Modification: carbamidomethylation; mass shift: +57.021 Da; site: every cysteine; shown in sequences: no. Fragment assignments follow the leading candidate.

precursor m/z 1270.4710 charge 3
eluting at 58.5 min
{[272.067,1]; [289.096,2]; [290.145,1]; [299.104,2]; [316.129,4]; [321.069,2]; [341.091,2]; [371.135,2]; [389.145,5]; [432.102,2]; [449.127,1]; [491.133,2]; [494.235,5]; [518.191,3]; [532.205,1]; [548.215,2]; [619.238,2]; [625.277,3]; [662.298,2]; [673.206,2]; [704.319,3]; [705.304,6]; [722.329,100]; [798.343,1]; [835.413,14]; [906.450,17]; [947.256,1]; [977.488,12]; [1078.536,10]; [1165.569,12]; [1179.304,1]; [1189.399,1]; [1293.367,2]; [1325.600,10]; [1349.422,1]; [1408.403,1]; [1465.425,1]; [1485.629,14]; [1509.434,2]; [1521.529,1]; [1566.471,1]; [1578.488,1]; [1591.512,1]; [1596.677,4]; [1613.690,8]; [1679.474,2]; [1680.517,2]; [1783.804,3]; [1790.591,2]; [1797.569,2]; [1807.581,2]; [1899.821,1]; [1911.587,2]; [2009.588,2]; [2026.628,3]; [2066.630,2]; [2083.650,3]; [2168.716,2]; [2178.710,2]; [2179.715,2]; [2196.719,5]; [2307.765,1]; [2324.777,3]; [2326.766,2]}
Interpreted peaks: 290.145 [y2 +DR], 494.235 [y4 +GF], 625.277 [y5 +M], 722.329 [y6 +P], 835.413 [y7 +I], 906.450 [y8 +A], 977.488 [y9 +A], 1078.536 [y10 +T], 1165.569 [y11 +S], 1325.600 [y12 +C], 1485.629 [y13 +C], 1613.690 [y14 +Q], 1783.804 [y16 +GI], 389.145 [b3 +SDW], 518.191 [b4 +E], 619.238 [b5 +T], 1911.587 [b15], 2026.628 [b16 +D], 2083.650 [b17 +G], 2196.719 [b18 +I], 2324.777 [b19 +Q], 704.319 [y6-H2O], 705.304 [y6-NH3], 798.343 [y14-H2O^2], 371.135 [b3-H2O], 2009.588 [b16-NH3], 2178.710 [b18-H2O], 2307.765 [b19-NH3], 2168.716 [a18], 289.096 [int(QC)], 316.129 [int(WE)], 321.069 [int(CC)], 449.127 [int(QCC)], 532.205 [int(DWET)], 548.215 [int(PMGFD)], 2179.715 [b18-H2O isotope]
What it could be:
1. SDWETDNCESCHCDDDGIQCCSTAAIPMGFDR (very strong)
Elemental formula: C149H221N45O61S6
Theoretical neutral mass: 3808.3899 Da
Explained intensity: 85%
Observed mass: 3808.391 Da

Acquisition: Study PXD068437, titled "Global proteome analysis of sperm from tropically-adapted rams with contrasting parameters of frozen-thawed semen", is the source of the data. Source organism: Ovis aries. Experimental condition: strain: hair sheep. Peptides were generated by digestion with trypsin. Note that the instrument was Q Exactive Plus.